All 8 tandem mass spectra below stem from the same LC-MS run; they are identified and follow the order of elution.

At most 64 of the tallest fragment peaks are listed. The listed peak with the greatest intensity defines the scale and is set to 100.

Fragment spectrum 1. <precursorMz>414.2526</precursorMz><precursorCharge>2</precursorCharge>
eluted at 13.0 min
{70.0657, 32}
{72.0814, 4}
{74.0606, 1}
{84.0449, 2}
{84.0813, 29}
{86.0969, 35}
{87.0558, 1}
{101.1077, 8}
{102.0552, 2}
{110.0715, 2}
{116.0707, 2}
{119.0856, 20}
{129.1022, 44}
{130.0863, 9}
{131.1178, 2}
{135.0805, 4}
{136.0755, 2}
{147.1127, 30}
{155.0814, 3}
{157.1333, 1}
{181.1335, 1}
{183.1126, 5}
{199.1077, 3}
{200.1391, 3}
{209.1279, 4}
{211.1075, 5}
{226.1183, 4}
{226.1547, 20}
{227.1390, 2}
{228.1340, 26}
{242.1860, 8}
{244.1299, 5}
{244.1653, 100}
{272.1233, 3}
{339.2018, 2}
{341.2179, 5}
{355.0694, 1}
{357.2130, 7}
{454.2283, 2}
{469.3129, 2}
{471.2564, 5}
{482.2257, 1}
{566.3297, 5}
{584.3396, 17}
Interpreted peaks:
147.1127 y1
244.1653 y2
228.1340 b2
341.2179 b3
469.3129 b4
584.3396 b5
129.1022 y1-H2O
130.0863 y1-NH3
227.1390 y2-NH3
211.1075 b2-NH3
226.1547 b4-H2O++
566.3297 b5-H2O
200.1391 a2
242.1860 internal-LK
244.1299 internal-KD
357.2130 internal-LKD
471.2564 internal-NLKD
70.0657 imm P
84.0813 imm K-NH3
86.0969 imm L/I
87.0558 imm N
101.1077 imm K
Best candidate: LNLKDPK (confidence 0.99)
Formula: C37H66N10O11
Organism: Aliivibrio salmonicida
Residues whose order the peaks leave open: L1-N2

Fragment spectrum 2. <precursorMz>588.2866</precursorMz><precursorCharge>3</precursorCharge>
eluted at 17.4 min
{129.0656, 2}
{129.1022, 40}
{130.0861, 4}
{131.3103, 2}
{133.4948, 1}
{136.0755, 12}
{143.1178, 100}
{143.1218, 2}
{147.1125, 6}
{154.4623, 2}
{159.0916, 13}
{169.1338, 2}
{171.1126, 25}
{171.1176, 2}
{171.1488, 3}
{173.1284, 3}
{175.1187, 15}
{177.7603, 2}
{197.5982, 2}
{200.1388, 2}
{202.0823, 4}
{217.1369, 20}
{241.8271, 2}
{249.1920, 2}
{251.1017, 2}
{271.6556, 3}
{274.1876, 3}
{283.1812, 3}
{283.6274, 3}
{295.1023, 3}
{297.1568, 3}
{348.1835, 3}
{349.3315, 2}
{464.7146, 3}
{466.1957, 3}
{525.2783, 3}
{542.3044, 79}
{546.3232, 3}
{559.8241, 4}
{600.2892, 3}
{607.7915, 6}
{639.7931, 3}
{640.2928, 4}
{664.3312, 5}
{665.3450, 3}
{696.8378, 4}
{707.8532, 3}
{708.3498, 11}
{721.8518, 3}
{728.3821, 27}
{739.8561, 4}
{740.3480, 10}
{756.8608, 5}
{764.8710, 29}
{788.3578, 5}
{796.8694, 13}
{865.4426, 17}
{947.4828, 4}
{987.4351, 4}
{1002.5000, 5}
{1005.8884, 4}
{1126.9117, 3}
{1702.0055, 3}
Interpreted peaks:
175.1187 y1
274.1876 y2
542.3044 y5
271.6556 y5++
728.3821 y6
865.4426 y7
1002.5000 y8
639.7931 y10++
739.8561 y12++
796.8694 y13++
171.1126 b2
525.2783 y5-NH3
607.7915 y10-CH4SO++
707.8532 y12-CH4SO++
764.8710 y13-CH4SO++
788.3578 y13-NH3++
143.1178 a2
202.0823 internal-NS
159.0916 imm W
640.2928 y10++ M+1
Best candidate: AVNSLM(+15.99)EHHWPGNVR (confidence 0.99)
Formula: C76H115N25O22S
Organism: Aliivibrio salmonicida
Residues whose order the peaks leave open: A1-V2, S4-L5, M6-E7, P11-N13

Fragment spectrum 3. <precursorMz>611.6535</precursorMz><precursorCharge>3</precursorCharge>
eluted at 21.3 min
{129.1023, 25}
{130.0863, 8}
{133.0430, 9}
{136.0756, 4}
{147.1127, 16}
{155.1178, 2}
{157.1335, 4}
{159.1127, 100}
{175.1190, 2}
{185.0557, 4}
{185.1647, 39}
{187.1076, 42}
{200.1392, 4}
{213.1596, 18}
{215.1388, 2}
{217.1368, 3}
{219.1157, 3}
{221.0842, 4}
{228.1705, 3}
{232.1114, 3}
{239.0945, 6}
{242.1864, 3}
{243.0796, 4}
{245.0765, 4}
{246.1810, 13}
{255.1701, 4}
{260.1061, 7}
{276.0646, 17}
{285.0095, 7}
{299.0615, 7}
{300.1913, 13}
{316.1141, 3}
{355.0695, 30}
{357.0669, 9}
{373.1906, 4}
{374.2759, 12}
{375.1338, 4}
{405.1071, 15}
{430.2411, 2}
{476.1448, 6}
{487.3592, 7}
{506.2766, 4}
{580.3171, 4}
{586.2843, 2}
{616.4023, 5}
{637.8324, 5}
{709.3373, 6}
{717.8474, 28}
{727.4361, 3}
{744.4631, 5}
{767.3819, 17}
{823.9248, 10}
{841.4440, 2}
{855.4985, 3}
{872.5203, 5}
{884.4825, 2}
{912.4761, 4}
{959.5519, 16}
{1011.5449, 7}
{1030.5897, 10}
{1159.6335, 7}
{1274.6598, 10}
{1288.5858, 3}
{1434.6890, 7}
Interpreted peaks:
147.1127 y1
246.1810 y2
374.2759 y3
487.3592 y4
616.4023 y5
744.4631 y6
872.5203 y7
959.5519 y8
1030.5897 y9
1159.6335 y10
580.3171 y10++
1274.6598 y11
637.8324 y11++
1434.6890 y12
717.8474 y12++
767.3819 y13++
823.9248 y14++
187.1076 b2
300.1913 b3
129.1023 y1-H2O
130.0863 y1-NH3
228.1705 y2-H2O
727.4361 y6-NH3
855.4985 y7-NH3
709.3373 y12-NH3++
159.1127 a2
185.1647 internal-VI-CO
213.1596 internal-VI
232.1114 internal-VC(+57.02)-CO
242.1864 internal-LK
245.0765 internal-DE
260.1061 internal-VC(+57.02)
276.0646 internal-C(+57.02)D
316.1141 internal-DEA
373.1906 internal-IVC(+57.02)
375.1338 internal-VC(+57.02)D
405.1071 internal-C(+57.02)DE
476.1448 internal-C(+57.02)DEA
133.0430 imm C(cam)
Best candidate: SVIVC(+57.02)DEASQQELKVK (confidence 0.99)
Formula: C77H133N21O28S
Organism: Aliivibrio salmonicida
Residues whose order the peaks leave open: S1-V2

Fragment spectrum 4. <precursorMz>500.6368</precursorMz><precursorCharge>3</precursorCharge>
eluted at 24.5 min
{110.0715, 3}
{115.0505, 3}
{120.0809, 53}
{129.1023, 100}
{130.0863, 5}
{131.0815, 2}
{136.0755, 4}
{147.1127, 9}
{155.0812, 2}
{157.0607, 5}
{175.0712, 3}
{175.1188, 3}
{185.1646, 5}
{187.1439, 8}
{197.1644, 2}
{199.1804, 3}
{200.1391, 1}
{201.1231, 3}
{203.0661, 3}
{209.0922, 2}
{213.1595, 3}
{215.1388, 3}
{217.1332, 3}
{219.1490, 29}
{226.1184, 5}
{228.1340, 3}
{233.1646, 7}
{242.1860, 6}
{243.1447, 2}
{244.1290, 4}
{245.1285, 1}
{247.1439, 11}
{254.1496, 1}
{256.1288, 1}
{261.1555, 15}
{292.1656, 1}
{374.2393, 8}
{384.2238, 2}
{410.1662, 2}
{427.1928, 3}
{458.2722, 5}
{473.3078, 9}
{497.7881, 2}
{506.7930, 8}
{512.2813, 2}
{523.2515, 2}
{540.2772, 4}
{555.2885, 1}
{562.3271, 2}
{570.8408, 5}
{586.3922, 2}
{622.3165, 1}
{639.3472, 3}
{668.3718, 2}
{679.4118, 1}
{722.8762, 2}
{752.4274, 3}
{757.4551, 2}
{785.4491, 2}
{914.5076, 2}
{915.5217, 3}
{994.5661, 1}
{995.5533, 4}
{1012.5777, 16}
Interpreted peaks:
147.1127 y1
261.1555 y2
131.0815 y2++
374.2393 y3
473.3078 y4
586.3922 y5
757.4551 y7
915.5217 y9
1012.5777 y10
506.7930 y10++
570.8408 y11++
247.1439 b2
914.5076 b9
129.1023 y1-H2O
130.0863 y1-NH3
243.1447 y2-H2O
244.1290 y2-NH3
994.5661 y10-H2O
995.5533 y10-NH3
497.7881 y10-H2O++
562.3271 y11-NH3++
219.1490 a2
155.0812 internal-PG
185.1646 internal-IV-CO
200.1391 internal-NI-CO
213.1595 internal-IV
228.1340 internal-NI
242.1860 internal-IK
256.1288 internal-PGT
384.2238 internal-KPGT
427.1928 internal-PGTGN
540.2772 internal-PGTGNI
120.0809 imm F
Best candidate: VFIKPGTGNIVINK (confidence 0.99)
Formula: C70H118N18O18
Organism: Aliivibrio salmonicida
Residues whose order the peaks leave open: V1-F2, G6-T7, G8-N9

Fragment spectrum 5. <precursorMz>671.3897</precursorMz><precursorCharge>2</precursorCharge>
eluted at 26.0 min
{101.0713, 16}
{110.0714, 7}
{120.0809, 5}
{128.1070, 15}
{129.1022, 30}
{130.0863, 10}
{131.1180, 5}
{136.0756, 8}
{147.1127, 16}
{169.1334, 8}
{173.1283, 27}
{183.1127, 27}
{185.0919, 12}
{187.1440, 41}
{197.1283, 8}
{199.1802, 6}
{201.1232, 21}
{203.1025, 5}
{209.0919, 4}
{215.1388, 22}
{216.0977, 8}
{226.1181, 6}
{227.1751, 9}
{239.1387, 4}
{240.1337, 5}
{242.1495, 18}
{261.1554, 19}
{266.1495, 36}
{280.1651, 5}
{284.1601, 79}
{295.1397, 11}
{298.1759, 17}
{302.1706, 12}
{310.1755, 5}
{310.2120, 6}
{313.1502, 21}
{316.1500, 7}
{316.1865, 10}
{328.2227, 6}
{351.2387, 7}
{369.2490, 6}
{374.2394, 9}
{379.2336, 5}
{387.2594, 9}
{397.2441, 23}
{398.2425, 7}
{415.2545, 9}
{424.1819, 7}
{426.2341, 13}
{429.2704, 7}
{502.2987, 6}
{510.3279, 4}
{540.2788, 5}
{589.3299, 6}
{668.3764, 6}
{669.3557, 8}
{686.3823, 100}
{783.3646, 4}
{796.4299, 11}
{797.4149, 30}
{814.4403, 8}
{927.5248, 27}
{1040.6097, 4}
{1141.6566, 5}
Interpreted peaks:
147.1127 y1
261.1554 y2
374.2394 y3
502.2987 y4
589.3299 y5
686.3823 y6
814.4403 y7
927.5248 y8
1040.6097 y9
1141.6566 y10
201.1232 b2
302.1706 b3
415.2545 b4
129.1022 y1-H2O
130.0863 y1-NH3
668.3764 y6-H2O
669.3557 y6-NH3
796.4299 y7-H2O
797.4149 y7-NH3
183.1127 b2-H2O
284.1601 b3-H2O
397.2441 b4-H2O
510.3279 b5-H2O
173.1283 a2
387.2594 a4
185.0919 internal-PS
187.1440 internal-TI-CO
197.1283 internal-TI-H2O
199.1802 internal-IL-CO
203.1025 internal-TT
215.1388 internal-TI
216.0977 internal-SQ
226.1181 internal-QP
227.1751 internal-IL
242.1495 internal-LQ
295.1397 internal-QPS-H2O
298.1759 internal-TTI-H2O
310.2120 internal-TIL-H2O
313.1502 internal-QPS
316.1865 internal-TTI
328.2227 internal-TIL
426.2341 internal-LQPS
429.2704 internal-TTIL
540.2788 internal-PSQLN
101.0713 imm Q
Best candidate: VTTILQPSQLNK (confidence 0.99)
Formula: C59H104N16O19
Organism: Aliivibrio salmonicida
Residues whose order the peaks leave open: V1-T2

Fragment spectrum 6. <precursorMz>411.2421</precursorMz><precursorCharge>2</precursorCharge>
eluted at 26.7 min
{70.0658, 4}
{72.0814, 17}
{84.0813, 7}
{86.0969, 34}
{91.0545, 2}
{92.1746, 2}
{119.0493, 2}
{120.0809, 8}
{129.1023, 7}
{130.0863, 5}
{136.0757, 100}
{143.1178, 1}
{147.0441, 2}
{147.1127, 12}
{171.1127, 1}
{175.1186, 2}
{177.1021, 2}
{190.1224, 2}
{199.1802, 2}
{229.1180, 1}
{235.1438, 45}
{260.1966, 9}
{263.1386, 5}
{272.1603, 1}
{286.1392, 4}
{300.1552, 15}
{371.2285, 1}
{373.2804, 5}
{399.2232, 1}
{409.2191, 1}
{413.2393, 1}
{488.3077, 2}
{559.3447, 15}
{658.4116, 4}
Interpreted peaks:
147.1127 y1
260.1966 y2
373.2804 y3
488.3077 y4
559.3447 y5
658.4116 y6
263.1386 b2
129.1023 y1-H2O
130.0863 y1-NH3
235.1438 a2
143.1178 internal-VA-CO
171.1127 internal-VA
229.1180 internal-DL
286.1392 internal-VAD
300.1552 internal-ADL
399.2232 internal-VADL
413.2393 internal-ADLL
72.0814 imm V
84.0813 imm K-NH3
86.0969 imm L/I
136.0757 imm Y
Best candidate: YVADLLK (confidence 0.99)
Formula: C39H64N8O11
Organism: Aliivibrio salmonicida
Residues whose order the peaks leave open: none

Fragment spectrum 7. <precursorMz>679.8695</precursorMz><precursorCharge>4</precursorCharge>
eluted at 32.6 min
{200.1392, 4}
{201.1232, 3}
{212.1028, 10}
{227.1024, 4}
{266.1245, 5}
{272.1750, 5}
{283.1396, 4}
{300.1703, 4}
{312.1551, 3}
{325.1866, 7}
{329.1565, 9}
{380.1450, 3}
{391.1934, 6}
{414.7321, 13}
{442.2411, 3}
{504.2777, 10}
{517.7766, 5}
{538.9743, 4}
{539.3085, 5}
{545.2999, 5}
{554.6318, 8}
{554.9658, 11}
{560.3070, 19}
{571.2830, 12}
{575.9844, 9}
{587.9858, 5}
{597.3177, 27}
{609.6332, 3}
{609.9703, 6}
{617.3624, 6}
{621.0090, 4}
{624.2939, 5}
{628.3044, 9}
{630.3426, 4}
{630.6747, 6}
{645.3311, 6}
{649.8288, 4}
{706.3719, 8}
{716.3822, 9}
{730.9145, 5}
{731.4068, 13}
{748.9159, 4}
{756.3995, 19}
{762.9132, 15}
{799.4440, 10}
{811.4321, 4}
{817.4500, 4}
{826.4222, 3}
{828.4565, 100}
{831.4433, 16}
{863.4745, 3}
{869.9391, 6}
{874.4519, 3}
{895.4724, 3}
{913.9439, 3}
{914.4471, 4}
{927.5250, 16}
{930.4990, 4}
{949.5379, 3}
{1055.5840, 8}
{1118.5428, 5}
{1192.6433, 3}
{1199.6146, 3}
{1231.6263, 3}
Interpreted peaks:
391.1934 y3
504.2777 y4
617.3624 y5
731.4068 y6
828.4565 y7
414.7321 y7++
927.5250 y8
1055.5840 y9
1192.6433 y10
329.1565 b3
442.2411 b4
571.2830 b5
628.3044 b6
756.3995 b7
649.8288 b12++
706.3719 b13++
762.9132 b14++
831.4433 b15++
554.6318 b15+++
895.4724 b16++
597.3177 b16+++
630.3426 b17+++
811.4321 y7-NH3
201.1232 internal-LS
212.1028 internal-PN
266.1245 internal-HQ
283.1396 internal-PGQ
325.1866 internal-QVP
554.9658 b15+++ M+1
630.6747 b17+++ M+1
Best candidate: RGDLEGKPGQM(+15.99)LLLHQVPNILSER (confidence 0.99)
Formula: C117H198N36O36S
Organism: Aliivibrio salmonicida
Residues whose order the peaks leave open: R1-D3, P8-L12, S22-R24

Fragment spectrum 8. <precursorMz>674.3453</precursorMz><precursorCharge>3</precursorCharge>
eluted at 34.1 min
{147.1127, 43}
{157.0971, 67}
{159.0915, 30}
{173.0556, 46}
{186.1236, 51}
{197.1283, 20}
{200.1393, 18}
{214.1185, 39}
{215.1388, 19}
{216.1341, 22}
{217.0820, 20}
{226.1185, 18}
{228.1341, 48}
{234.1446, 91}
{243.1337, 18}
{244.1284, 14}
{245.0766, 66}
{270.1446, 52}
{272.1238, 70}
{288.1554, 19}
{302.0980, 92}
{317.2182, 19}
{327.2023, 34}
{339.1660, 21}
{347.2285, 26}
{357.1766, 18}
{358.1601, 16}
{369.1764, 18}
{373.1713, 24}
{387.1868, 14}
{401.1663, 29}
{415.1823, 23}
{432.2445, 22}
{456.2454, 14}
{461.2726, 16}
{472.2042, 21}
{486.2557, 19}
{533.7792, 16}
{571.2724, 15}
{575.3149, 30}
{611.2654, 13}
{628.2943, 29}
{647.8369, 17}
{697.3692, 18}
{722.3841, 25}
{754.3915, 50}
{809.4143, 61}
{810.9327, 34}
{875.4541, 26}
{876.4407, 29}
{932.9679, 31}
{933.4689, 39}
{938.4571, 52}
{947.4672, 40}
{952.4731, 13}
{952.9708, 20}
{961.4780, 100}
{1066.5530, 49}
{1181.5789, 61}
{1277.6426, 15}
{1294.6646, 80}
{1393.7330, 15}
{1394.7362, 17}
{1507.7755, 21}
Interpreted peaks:
147.1127 y1
234.1446 y2
347.2285 y3
461.2726 y4
575.3149 y5
722.3841 y6
809.4143 y7
938.4571 y8
1066.5530 y9
533.7792 y9++
1181.5789 y10
1294.6646 y11
647.8369 y11++
1393.7330 y12
697.3692 y12++
1507.7755 y13
754.3915 y13++
810.9327 y14++
875.4541 y15++
932.9679 y16++
961.4780 y17++
157.0971 b2
272.1238 b3
401.1663 b4
628.2943 b6
216.1341 y2-H2O
1277.6426 y11-NH3
952.4731 y17-H2O++
952.9708 y17-NH3++
611.2654 b6-NH3
244.1284 a3
373.1713 a4
173.0556 internal-GD
186.1236 internal-NV-CO
200.1393 internal-IN-CO
214.1185 internal-NV
215.1388 internal-EI-CO
217.0820 internal-ES
228.1341 internal-IN
243.1337 internal-EI
245.0766 internal-DE
302.0980 internal-GDE
327.2023 internal-INV
339.1660 internal-EIN-H2O
357.1766 internal-EIN
358.1601 internal-DEI
415.1823 internal-GDEI
456.2454 internal-EINV
472.2042 internal-DEIN
486.2557 internal-LDKE
933.4689 y16++ M+1
1394.7362 y12 M+1
Best candidate: VGDEINVLDKESFNNLSK (confidence 0.99)
Formula: C87H141N23O32
Organism: Aliivibrio salmonicida
Residues whose order the peaks leave open: none

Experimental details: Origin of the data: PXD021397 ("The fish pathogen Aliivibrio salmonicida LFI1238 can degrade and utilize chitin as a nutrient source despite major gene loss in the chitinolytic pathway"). The sample analysed here came from Aliivibrio salmonicida LFI1238. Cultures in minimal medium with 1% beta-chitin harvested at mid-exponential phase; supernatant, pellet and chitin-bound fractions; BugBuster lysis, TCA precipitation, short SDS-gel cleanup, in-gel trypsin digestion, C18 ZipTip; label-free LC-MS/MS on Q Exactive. Sample conditions: strain: LFI1238; medium: minimal medium with 1% beta-chitin as sole carbon source; time: mid-exponential phase. The protease here was trypsin. The instrument was Q Exactive, and the fragmentation method was HCD.